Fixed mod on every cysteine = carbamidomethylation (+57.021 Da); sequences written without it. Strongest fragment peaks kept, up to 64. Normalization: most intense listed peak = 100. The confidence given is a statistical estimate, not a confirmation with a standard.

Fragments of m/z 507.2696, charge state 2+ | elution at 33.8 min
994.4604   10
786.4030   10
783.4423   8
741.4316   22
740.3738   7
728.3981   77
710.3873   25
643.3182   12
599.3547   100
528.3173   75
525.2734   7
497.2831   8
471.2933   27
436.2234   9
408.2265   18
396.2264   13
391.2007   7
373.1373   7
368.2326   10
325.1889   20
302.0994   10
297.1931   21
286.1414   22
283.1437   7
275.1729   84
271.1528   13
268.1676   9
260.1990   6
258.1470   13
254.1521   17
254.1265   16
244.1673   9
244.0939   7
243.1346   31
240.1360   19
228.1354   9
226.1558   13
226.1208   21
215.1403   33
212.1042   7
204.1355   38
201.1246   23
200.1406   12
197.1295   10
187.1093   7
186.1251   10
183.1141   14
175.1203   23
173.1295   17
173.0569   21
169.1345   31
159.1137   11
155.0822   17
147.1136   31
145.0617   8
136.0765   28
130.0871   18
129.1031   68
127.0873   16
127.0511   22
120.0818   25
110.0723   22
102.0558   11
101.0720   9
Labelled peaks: 102.0558 = immonium E, 127.0873 = int(GP-CO), 129.1031 = y1-H2O, 130.0871 = y1-NH3, 145.0617 = a2, 147.1136 = y1, 155.0822 = int(GP), 169.1345 = int(PV-CO), 173.0569 = b2, 186.1251 = y2-H2O, 187.1093 = y2-NH3, 197.1295 = int(PV), 204.1355 = y2, 215.1403 = int(IE-CO), 226.1208 = int(AGP), 228.1354 = int(VAG), 243.1346 = int(IE), 254.1521 = int(GPV), 258.1470 = a3, 268.1676 = int(PVA), 275.1729 = y3, 286.1414 = b3, 325.1889 = int(AGPV), 471.2933 = y5, 528.3173 = y6, 599.3547 = y7, 710.3873 = y8-H2O, 728.3981 = y8
Match: GDIEAGPVAGK
Confidence: secure, 99%
Next best: none
Chemical formula: C43H72N12O16
Share of listed intensity explained: 64%
Bond coverage: 8 of 10
Measured neutral mass: 1012.525 Da
Order not fixed by the main ion series: G1-D2, P7-V8

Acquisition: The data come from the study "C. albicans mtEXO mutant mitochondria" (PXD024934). In terms of species, the sample is from Candida albicans. The sample: material: isolated mitochondria; extract: FASP trypsin digest. Enzyme used for proteolysis: trypsin. MS/MS on LTQ Orbitrap Elite, fragmentation by HCD.